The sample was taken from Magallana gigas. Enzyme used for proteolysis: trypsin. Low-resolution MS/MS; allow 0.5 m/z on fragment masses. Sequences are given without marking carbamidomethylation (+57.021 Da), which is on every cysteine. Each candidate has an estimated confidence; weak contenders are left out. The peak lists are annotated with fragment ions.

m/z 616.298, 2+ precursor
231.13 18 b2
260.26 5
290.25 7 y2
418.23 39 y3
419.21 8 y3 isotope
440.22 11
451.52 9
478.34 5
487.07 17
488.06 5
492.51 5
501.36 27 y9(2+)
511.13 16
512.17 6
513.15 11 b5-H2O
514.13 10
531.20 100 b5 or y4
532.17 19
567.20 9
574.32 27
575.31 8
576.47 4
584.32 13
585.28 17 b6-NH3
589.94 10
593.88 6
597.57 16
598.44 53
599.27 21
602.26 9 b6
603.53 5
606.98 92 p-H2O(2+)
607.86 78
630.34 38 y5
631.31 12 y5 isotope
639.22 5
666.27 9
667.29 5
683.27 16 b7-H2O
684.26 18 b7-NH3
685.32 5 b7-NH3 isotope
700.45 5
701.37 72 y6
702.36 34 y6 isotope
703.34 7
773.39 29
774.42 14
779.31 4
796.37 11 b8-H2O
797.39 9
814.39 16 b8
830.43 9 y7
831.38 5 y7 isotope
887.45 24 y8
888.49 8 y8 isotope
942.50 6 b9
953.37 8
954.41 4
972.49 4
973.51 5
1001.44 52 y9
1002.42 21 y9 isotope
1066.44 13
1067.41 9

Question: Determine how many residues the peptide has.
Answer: 11 residues long.

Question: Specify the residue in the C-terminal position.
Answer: R (arginine).

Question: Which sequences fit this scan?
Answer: TENGEAVIQDR
Confidence: firm, 99%
Competing matches: n/a

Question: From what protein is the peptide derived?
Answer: Uncharacterized protein (A0A8W8NIT9), residues 1268 to 1278 (shared; other genes: 2).

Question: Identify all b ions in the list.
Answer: b2, b6, b8 and b9.

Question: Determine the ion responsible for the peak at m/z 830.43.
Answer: You are looking at y7 at m/z 830.43, which corresponds to the last 7 residues (EAVIQDR), charge 1+.